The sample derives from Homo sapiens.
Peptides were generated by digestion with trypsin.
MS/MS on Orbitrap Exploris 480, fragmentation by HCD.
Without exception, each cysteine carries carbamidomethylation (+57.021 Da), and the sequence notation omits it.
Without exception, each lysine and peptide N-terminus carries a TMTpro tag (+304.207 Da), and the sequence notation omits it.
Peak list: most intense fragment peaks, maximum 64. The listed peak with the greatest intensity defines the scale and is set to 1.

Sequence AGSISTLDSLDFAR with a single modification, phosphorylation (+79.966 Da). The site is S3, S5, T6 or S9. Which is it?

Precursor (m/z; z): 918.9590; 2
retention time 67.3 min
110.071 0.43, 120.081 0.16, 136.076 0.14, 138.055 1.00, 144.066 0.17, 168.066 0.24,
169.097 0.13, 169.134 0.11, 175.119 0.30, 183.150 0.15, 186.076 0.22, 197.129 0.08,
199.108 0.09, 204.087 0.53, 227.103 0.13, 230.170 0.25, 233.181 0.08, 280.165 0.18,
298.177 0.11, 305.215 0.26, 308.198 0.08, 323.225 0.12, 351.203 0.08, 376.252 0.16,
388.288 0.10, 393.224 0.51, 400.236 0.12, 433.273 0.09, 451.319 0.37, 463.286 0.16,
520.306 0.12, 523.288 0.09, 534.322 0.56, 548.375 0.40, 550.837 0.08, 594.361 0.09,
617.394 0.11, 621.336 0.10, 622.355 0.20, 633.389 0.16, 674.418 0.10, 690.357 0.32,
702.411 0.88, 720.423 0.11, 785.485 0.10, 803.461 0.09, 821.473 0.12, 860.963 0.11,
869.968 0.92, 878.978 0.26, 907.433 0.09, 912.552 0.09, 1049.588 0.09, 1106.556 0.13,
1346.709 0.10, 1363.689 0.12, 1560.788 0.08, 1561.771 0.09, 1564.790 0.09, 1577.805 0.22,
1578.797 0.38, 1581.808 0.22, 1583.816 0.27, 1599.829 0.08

A modification at S9 accounts for b6 at 821.473 and b8 at 1049.588, whereas one at T6 does not. The fragment evidence, b5 at 720.423, b6 at 821.473 and b8 at 1049.588, agrees with S9 but not with S5. Checked against b3 at 520.306, b4 at 633.389 and b6 at 821.473: S9 fits, no fit for S3. The site is S9, and the peptide is written AGSISTLDS(ph)LDFAR.

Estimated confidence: near certain
Explained peaks: 869.968 = parent-H3PO4^2, 702.411 = b5-H2O, 393.224 = y3, 690.357 = y6-H3PO4, 175.119 = y1, 305.215 = intact tag, 376.252 = b1, 120.081 = imm F, 633.389 = b4, 1106.556 = y10-H3PO4, 520.306 = b3, 821.473 = b6, 1363.689 = y13-H3PO4, 720.423 = b5, 621.336 = y5, 1346.709 = b11-H3PO4, 433.273 = b2, 803.461 = b6-H2O, 1049.588 = b8